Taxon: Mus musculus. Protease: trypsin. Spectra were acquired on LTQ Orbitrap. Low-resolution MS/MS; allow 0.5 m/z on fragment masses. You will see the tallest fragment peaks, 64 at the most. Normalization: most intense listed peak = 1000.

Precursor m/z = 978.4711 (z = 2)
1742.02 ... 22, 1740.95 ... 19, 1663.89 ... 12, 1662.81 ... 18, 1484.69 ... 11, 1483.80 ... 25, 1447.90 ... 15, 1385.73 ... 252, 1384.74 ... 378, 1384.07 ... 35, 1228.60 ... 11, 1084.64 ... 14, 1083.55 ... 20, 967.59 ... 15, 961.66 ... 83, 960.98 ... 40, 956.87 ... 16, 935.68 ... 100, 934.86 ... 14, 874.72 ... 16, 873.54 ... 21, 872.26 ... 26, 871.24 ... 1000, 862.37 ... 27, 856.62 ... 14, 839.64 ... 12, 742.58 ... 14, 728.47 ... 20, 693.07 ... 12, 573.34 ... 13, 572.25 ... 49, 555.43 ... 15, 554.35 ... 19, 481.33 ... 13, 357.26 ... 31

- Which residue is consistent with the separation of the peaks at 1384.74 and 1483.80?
  It works out to 99.06, which fits valine (V) (residue mass 99.07).

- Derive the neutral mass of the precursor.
  1954.928 Da, from (m/z − 1.00728) × 2.

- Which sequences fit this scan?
  SQPC(cam)VPGFVQQGFDDLR(+6), confident, 99%

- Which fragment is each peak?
  b5 = 572.25, b5 isotope = 573.34, y6 = 728.47, y15++ = 871.24, b8 = 873.54, b11 = 1228.60, y12 = 1384.74, y12 isotope = 1385.73, y13 = 1483.80, y13 isotope = 1484.69, b15 = 1662.81, b15 isotope = 1663.89

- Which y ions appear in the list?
  y6, y12, y13 and y15.

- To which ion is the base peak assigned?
  The signal at m/z 871.24 is annotated y15++: the last 15 residues (PCVPGFVQQGFDDLR), charge 2+.

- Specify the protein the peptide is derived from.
  Utrophin (Utrn, E9Q6R7), residues 867 to 883.

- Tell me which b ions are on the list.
  b5, b8, b11 and b15.